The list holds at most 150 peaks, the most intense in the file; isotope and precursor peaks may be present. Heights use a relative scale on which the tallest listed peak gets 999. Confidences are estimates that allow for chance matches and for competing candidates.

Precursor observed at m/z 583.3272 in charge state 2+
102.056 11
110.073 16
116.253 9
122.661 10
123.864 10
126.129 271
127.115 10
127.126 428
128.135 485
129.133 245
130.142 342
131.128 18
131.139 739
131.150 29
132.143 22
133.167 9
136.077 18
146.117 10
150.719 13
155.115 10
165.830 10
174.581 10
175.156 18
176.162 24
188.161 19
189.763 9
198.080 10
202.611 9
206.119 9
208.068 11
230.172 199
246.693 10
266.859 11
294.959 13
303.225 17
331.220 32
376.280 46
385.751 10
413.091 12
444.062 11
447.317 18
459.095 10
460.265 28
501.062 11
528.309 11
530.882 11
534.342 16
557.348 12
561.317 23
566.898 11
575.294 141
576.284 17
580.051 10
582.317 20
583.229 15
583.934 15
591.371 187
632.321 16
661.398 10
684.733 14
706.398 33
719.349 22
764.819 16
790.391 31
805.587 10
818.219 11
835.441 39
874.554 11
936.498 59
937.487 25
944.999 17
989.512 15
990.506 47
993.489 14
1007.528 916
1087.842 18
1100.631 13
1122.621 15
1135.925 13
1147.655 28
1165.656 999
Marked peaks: 376.280 y1 +K[TMT6plex], 447.317 y2 +A, 534.342 y3 +S, 591.371 y4 +G, 706.398 y5 +D, 835.441 y6 +E, 331.220 b1 +[TMT6plex]-T, 460.265 b2 +E, 575.294 b3 +D, 632.321 b4 +G, 719.349 b5 +S, 790.391 b6 +A, 303.225 a1, 1165.656 precursor, 102.056 immonium E, 230.172 intact tag, 126.129 reporter, 127.126 reporter, 128.135 reporter, 129.133 reporter, 130.142 reporter, 131.139 reporter, 131.150 reporter, 132.143 reporter isotope
Best hit: [TMT6plex]-TEDGSAK[TMT6plex]
Estimated confidence: firm, 99%
Could also be: n/a
Formula: C43[13C]8H86N10[15N]2O18; Calculated monoisotopic mass: 1164.6392 Da; Error: +0.5 ppm; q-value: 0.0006

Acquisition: The biological source of the sample is Mus musculus. Experimental condition: material: brain myelin; mixed conditions: wild type and FA2H knockout at 6, 13 and 17 months. Protease used: trypsin. The data come from LTQ Orbitrap Velos. Fragment peaks have been charge-reduced to 1+ wherever their charge could be determined.